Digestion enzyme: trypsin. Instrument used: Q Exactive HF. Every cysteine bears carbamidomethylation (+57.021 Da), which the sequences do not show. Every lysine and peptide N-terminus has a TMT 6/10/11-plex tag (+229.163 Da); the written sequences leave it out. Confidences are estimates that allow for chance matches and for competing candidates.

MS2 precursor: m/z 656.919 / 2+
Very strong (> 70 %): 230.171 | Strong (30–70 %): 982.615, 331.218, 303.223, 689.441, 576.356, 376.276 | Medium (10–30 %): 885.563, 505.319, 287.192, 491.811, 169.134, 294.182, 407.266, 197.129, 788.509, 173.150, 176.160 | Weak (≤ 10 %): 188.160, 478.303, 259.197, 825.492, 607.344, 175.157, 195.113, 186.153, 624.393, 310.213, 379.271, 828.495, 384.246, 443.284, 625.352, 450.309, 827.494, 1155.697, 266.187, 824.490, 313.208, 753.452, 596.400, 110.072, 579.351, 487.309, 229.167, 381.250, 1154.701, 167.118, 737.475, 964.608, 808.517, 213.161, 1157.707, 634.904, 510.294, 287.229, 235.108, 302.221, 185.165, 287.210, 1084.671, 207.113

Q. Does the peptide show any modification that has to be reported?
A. No.

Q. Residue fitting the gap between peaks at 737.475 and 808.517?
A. Gap 71.042: alanine (A), residue mass 71.037.

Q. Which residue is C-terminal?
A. Residue: lysine (K).

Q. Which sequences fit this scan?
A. TPPVLAEK (prob. 99%)

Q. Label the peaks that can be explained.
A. 167.118 int(PP-CO); 169.134 int(PV-CO); 185.165 int(VL-CO); 195.113 int(PP); 197.129 int(PV); 213.161 int(VL); 230.171 whole tag; 294.182 int(PPV); 303.223 a_1; 310.213 int(PVL); 331.218 b_1; 376.276 y_1; 381.250 int(PVLA); 407.266 int(PPVL); 443.284 y_6++; 478.303 int(PPVLA); 487.309 y_2-H2O; 491.811 y_7++; 505.319 y_2; 510.294 int(PVLAE); 576.356 y_3; 596.400 a_4; 607.344 int(PPVLAE); 624.393 b_4; 689.441 y_4; 737.475 b_5; 788.509 y_5; 808.517 b_6; 885.563 y_6; 964.608 y_7-H2O; 982.615 y_7

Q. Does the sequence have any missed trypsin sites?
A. No site was missed.